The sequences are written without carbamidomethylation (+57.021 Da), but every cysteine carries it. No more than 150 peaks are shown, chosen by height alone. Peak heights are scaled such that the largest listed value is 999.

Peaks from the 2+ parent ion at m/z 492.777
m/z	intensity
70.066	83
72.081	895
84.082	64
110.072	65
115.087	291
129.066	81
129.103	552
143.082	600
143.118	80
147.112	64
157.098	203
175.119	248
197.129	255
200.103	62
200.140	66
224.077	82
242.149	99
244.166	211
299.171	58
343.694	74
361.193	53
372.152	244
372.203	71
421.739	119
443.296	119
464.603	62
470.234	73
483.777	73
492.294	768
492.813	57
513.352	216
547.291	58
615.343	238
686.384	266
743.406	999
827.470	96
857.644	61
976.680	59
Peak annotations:
- 743.406: y8
- 72.081: imm(V)
- 143.082: b2
- 129.103: y1-H2O
- 115.087: a2
- 686.384: y7
- 615.343: y6
- 244.166: y2
- 157.098: int VG
- 421.739: y9++
- 443.296: y4
- 242.149: b3
- 70.066: imm(P)
- 129.066: int GA
- 343.694: y7++
- 483.777: precursor-H2O++
- 372.203: y8++
- 200.140: int AK
- 147.112: y1
- 84.082: imm(K-NH3)
- 299.171: b4
Call: AAVGAGDAKPK, secure, 99%
Modifications: none
Elemental formula: C42H73N13O14
Bond coverage: 7 of 10
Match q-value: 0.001
Residues whose order the peaks leave open: G6-D7, A8-K9

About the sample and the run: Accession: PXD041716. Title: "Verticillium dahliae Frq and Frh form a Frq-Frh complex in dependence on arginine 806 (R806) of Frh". Material from Verticillium dahliae JR2 was analysed. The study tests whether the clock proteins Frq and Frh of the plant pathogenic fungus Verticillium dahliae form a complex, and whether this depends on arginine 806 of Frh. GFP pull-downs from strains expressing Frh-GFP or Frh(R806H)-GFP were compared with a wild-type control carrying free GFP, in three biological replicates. Proteins were subjected to digestion with trypsin. Acquisition was done on Q Exactive HF. Processing: isotope clusters collapsed and converted to charge 1; other peaks left as measured.